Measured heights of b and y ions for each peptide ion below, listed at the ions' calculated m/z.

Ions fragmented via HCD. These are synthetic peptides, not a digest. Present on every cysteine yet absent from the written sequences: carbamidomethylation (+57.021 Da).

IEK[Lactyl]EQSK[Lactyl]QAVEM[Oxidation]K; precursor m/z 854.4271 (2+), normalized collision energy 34
147.11 68 y1
243.13 40 b2
294.15 62 y2
423.19 53 y3
443.25 84 b3
522.26 35 y4
593.30 100 y5
721.35 30 y6
733.36 32 y11^2
921.47 46 y7
1008.50 42 y8
1136.56 44 y9
1265.60 56 y10

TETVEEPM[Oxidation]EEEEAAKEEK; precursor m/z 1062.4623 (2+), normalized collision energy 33
147.11 2 y1
231.10 19 b2
276.16 4 y2
332.15 15 b3
405.20 4 y3
431.21 4 b4
533.29 6 y4
560.26 4 b5
604.33 3 y5
675.37 6 y6
718.32 9 y12^2
804.41 3 y7
1062.49 100 y9
1191.54 6 y10
1435.63 20 y12
1564.67 4 y13
1693.71 3 y14

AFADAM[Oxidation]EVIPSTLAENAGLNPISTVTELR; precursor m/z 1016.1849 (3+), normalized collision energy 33
175.12 11 y1
219.11 8 b2
288.20 21 y2
290.15 3 b3
405.18 6 b4
417.25 4 y3
476.21 4 b5
508.29 4 y9^2
518.29 13 y4
565.31 1 y10^2
617.36 7 y5
623.25 5 b6
718.41 11 y6
752.29 11 b7
805.44 33 y7
851.36 22 b8
899.49 1 y17^2
918.53 8 y8
964.44 24 b9
1015.58 100 y9
1042.06 1 y20^2
1061.50 1 b10
1129.62 55 y10
1148.53 1 b11
1212.65 1 y23^2
1242.71 11 y11
1249.58 3 b12
1299.73 41 y12
1362.66 1 b13
1370.76 11 y13
1433.70 1 b14
1484.81 10 y14
1613.85 6 y15
1684.89 4 y16

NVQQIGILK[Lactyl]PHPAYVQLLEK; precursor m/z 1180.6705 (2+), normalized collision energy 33
147.11 15 y1
214.12 26 b2
276.16 9 y2
342.18 37 b3
389.24 10 y3
470.24 37 b4
583.32 13 b5
640.34 10 b6
729.45 7 y6
1060.60 50 y9
1197.66 11 y10
1294.72 100 y11
1494.83 23 y12
1607.92 14 y13
1778.02 30 y15

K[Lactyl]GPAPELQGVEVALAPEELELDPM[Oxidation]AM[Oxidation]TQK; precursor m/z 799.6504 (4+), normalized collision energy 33
147.11 33 y1
258.14 30 b2
376.22 16 y3
419.69 53 y7^2
426.23 49 b4
475.75 56 b9^2
589.81 28 b11^2
594.29 23 y5
598.27 34 y10^2
639.34 20 b12^2
652.33 22 b6
765.41 39 b7
838.38 100 y7
893.47 51 b8
950.49 39 b9
953.41 31 y8
1066.49 17 y9
1178.61 55 b11
1179.61 23 b22^2

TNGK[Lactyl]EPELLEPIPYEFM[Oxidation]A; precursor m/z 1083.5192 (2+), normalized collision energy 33
216.10 8 b2
237.09 48 y2
273.12 8 b3
384.16 29 y3
473.24 15 b4
602.28 16 b5
773.32 100 y6
941.46 12 b8
983.45 12 y8
1054.54 11 b9
1183.58 10 b10

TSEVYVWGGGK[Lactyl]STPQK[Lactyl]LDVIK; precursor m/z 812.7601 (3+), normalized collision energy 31
147.11 53 y1
189.09 32 b2
260.20 37 y2
318.13 33 b3
359.27 5 y3
394.25 3 y6^2
417.20 17 b4
458.28 1 y7^2
474.29 25 y4
506.81 50 y8^2
557.33 15 y9^2
580.26 36 b5
587.38 23 y5
679.33 28 b6
700.90 2 y11^2
787.49 8 y6
865.41 9 b7
915.55 2 y7
922.43 7 b8
979.45 1 b9
1012.60 100 y8
1039.51 1 b18^2
1113.65 20 y9
1145.58 1 b20^2
1200.68 32 y10
1514.84 2 y13
1757.94 2 y15